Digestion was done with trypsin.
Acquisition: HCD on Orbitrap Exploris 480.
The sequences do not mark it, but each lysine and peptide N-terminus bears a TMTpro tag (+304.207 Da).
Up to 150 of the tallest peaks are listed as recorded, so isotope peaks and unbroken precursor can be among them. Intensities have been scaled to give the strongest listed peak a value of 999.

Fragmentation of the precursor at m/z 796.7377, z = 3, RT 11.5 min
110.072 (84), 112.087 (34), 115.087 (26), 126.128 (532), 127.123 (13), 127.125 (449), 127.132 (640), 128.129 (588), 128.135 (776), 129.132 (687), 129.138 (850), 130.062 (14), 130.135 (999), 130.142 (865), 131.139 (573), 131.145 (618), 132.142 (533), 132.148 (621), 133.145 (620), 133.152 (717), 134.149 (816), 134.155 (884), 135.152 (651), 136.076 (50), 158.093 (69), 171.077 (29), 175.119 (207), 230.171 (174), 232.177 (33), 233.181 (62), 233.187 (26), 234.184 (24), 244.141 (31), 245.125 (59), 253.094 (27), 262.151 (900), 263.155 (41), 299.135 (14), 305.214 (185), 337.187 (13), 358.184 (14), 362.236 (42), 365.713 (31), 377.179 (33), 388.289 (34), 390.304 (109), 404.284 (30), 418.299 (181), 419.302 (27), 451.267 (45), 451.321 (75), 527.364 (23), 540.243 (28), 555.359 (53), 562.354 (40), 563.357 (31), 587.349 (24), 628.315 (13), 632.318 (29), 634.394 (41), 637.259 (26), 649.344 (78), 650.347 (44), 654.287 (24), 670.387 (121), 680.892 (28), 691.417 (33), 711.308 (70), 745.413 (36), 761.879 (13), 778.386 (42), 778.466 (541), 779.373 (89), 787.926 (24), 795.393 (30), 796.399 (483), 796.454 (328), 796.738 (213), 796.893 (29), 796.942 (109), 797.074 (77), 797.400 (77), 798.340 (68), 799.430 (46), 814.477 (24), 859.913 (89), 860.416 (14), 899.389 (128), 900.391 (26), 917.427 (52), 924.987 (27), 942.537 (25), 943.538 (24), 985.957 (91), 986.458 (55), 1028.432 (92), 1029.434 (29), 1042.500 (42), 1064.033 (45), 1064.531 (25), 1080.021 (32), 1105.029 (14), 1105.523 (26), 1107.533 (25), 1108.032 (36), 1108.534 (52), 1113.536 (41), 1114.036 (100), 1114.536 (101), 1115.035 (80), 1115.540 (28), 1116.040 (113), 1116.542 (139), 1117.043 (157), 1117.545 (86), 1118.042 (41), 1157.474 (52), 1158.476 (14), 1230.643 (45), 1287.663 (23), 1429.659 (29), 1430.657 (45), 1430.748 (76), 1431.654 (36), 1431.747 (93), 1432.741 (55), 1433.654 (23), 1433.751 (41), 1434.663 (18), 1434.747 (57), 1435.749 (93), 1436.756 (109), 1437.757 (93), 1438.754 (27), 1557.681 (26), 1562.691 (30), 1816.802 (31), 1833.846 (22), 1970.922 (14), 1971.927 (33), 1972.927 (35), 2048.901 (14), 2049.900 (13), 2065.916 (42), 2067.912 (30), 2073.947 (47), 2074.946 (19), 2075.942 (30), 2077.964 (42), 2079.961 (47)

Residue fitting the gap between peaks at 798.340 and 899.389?
The residue mass of threonine (T) is 101.048, which matches the gap of 101.049.

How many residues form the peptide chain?
It has 15 residues.

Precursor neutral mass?
2387.191 Da, found by subtracting 1.00728 from the m/z and multiplying the difference by 3.

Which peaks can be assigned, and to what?
175.119 (y1); 262.151 (y2); 377.179 (y3); 540.243 (y4); 654.287 (y5); 711.308 (y6); 798.340 (y7); 899.389 (y8); 1028.432 (y9); 1157.474 (y10); 859.913 (y12++); 1833.846 (y13); 917.427 (y13++); 1970.922 (y14); 985.957 (y14++); 418.299 (b1); 555.359 (b2); 670.387 (b3); 799.430 (b4); 680.892 (b6++); 745.413 (b7++); 924.987 (b11++); 1064.033 (b13++); 158.093 (y1-NH3); 244.141 (y2-H2O); 245.125 (y2-NH3); 637.259 (y5-NH3); 390.304 (a1); 527.364 (a2); 796.738 (p+++); 253.094 (HD internal); 562.354 (EK internal); 110.072 (imm. H); 112.087 (imm. R-NH3); 136.076 (imm. Y); 305.214 (cleaved tag); 126.128 (reporter); 127.123 (reporter); 127.125 (reporter); 127.132 (reporter); 128.129 (reporter); 128.135 (reporter); 129.132 (reporter); 129.138 (reporter); 130.135 (reporter); 130.142 (reporter); 131.139 (reporter); 131.145 (reporter); 132.142 (reporter); 132.148 (reporter); 133.145 (reporter); 133.152 (reporter); 134.149 (reporter); 134.155 (reporter); 135.152 (reporter); 263.155 (y2 iso1); 419.302 (b1 iso1); 563.357 (EK internal iso1); 797.074 (p+++ iso1); 860.416 (y12++ iso1); 900.391 (y8 iso1); 986.458 (y14++ iso1); 1029.434 (y9 iso1); 1064.531 (b13++ iso1); 1158.476 (y10 iso1)

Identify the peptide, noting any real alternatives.
1. LHDEKEETSGNYDSR, firm